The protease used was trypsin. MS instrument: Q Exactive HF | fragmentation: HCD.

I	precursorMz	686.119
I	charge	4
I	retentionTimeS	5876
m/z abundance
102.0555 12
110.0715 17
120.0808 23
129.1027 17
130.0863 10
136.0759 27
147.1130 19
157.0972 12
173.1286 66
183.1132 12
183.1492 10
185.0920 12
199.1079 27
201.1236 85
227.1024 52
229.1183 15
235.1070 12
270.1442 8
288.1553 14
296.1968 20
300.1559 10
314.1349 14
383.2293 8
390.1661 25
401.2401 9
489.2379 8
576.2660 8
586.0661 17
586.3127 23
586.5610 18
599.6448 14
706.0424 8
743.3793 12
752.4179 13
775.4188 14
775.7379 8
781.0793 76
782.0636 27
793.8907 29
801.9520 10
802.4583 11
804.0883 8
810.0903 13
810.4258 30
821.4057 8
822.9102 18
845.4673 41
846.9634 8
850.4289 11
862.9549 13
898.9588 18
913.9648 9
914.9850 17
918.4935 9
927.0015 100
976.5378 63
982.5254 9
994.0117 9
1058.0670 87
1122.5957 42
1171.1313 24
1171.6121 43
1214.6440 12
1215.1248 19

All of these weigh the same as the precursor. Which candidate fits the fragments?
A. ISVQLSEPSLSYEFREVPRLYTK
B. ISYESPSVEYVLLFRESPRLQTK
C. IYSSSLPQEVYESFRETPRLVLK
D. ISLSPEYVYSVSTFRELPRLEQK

Answer: D (ISLSPEYVYSVSTFRELPRLEQK).

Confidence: 0.99
Peak annotations:
immonium E 102.0555
immonium F 120.0808
y1-H2O 129.1027
y1-NH3 130.0863
immonium Y 136.0759
y1 147.1130
internal SP-CO 157.0972
a2 173.1286
b2-H2O 183.1132
internal SP 185.0920
internal PE-CO 199.1079
b2 201.1236
internal PE 227.1024
internal SLS-H2O 270.1442
internal SLS 288.1553
b3-H2O 296.1968
internal SPE 314.1349
b4-H2O 383.2293
internal PEY 390.1661
b4 401.2401
internal PEYV 489.2379
y12^2 752.4179
y19^3 781.0793
y13^2 801.9520
y13^2 13C 802.4583
y20^3 810.0903
y20^3 13C 810.4258
y14^2 845.4673
y15-NH3^2 918.4935
y15^2 927.0015
y16^2 976.5378
y17^2 1058.0670
y18^2 1122.5957